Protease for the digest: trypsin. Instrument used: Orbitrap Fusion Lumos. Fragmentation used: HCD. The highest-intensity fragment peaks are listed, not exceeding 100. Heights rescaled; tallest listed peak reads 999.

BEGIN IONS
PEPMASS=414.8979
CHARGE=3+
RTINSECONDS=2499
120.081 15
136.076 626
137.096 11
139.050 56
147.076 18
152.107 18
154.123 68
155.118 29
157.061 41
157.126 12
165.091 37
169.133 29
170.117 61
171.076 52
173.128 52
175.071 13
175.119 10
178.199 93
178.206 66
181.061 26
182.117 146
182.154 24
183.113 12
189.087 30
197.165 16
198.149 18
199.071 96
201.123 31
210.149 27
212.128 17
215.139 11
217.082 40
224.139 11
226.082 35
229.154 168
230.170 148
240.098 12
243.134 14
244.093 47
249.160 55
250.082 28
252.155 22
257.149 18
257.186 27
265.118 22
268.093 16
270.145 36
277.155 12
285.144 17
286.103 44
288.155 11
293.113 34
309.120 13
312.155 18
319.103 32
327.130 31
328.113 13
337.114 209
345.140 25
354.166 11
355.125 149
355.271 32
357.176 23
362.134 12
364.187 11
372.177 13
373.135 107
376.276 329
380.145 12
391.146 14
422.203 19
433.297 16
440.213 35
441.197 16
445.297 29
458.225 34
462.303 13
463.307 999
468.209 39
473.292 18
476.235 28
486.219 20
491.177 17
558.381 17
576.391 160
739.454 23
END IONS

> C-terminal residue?
Lysine, symbol K.

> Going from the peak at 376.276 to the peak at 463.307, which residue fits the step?
The residue mass of serine (S) is 87.032, which matches the gap of 87.031.

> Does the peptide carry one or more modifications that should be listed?
Yes, it has a TMT 6/10/11-plex tag on K9.

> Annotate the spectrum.
ion	m/z
y1	376.276
y2	463.307
y3	576.391
y4	739.454
b2	217.082
b4	391.146
y2-H2O	445.297
y3-H2O	558.381
b2-H2O	199.071
b3-H2O	286.103
b4-H2O	373.135
b5-H2O	486.219
a2	189.087
int(SS-CO)	147.076
int(SS-H2O)	157.061
int(SI-CO)	173.128
int(SS)	175.071
int(SI-H2O)	183.113
int(SI)	201.123
int(IY-CO)	249.160
int(SSI-H2O)	270.145
int(IY)	277.155
int(SSI)	288.155
int(SIY)	364.187
imm. Y	136.076
intact tag	230.170

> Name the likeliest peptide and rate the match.
ESSSIYISK(+229.16)
Assignment confidence: 99%